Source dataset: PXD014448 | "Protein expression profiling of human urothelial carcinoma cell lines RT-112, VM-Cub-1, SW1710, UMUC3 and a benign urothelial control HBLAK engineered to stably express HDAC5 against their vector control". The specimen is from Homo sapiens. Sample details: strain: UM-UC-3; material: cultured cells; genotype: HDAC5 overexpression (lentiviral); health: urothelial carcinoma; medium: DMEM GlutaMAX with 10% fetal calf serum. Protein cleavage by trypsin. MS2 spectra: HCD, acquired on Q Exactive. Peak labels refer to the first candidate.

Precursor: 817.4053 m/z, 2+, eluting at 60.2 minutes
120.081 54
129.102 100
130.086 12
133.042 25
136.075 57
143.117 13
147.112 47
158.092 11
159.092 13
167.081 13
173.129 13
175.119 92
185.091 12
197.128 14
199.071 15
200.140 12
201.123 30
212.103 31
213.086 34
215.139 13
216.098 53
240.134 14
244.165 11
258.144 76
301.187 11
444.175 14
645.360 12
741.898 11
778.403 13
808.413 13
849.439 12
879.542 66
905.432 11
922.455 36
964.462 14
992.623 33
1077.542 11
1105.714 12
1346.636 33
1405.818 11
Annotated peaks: {"y1": 175.12, "y8": 778.40, "y9": 849.44, "y10": 964.46, "y11": 1077.54, "b4": 444.18, "y1-NH3": 158.09, "prec-H2O^2": 808.41}
Best match: [Carbamidomethyl]-SPSDLLDASAVSATSR, probability 15% / SPSD[Carbamidomethyl]LLDASAVSATSR, probability 10%
Same sequence; the site is what is uncertain.